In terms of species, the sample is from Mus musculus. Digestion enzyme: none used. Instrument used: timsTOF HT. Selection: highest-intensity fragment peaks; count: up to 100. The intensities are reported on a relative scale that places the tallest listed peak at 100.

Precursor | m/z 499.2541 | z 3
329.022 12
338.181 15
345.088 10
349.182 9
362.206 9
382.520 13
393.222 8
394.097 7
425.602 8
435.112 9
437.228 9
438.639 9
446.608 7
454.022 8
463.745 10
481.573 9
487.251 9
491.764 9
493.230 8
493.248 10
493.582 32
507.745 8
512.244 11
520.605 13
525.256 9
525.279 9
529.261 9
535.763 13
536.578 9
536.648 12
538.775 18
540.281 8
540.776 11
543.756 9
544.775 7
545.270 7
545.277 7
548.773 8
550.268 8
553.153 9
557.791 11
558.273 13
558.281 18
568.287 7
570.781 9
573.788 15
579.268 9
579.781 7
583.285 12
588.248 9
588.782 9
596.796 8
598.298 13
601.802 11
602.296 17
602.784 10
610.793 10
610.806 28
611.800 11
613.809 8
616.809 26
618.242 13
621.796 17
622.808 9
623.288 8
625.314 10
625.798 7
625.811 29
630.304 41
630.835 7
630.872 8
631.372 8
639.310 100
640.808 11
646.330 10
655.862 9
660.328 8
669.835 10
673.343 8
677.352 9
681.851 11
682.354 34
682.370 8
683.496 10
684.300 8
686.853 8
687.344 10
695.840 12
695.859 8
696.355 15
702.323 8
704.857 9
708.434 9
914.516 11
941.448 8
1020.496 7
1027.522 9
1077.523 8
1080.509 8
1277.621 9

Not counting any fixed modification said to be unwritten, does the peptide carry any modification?
The answer is no.

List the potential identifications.
SIHTKTTSGYSGGLS, 0.99

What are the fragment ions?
{"338.181": "b3+", "493.248": "precursor-H2O+++", "493.582": "precursor-NH3+++", "529.261": "y11++", "538.775": "b10++", "570.781": "y12-H2O++", "579.781": "y12++", "601.802": "b12-H2O++", "602.296": "b12-NH3++", "610.793": "b12++", "630.304": "b13-H2O++", "639.310": "b13++", "686.853": "b14-H2O++", "687.344": "b14-NH3++", "695.859": "b14++", "696.355": "y14-NH3++", "704.857": "y14++", "1277.621": "b13+"}